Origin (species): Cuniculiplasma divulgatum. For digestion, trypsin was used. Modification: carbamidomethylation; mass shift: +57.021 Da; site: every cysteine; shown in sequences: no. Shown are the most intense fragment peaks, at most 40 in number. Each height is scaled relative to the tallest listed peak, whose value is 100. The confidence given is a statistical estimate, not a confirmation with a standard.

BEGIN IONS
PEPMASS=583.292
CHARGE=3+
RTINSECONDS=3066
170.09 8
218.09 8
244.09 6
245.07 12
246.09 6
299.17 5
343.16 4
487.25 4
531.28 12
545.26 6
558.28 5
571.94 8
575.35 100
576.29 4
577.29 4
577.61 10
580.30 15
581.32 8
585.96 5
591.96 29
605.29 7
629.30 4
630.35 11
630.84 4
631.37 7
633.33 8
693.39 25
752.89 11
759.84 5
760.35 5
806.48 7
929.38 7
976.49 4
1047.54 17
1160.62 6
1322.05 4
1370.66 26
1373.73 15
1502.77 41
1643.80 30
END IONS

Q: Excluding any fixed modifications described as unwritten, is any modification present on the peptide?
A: The answer is no.

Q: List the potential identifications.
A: NMENVIAESEKENLK
Confidence: confident

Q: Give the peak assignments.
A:
246.09  b(2)+
343.16  ENV internal
577.29  prec-H2O+++
577.61  prec-NH3+++
630.35  y(11)++
631.37  y(5)+
976.49  y(8)+
1047.54  y(9)+
1160.62  y(10)+
1373.73  y(12)+
1502.77  y(13)+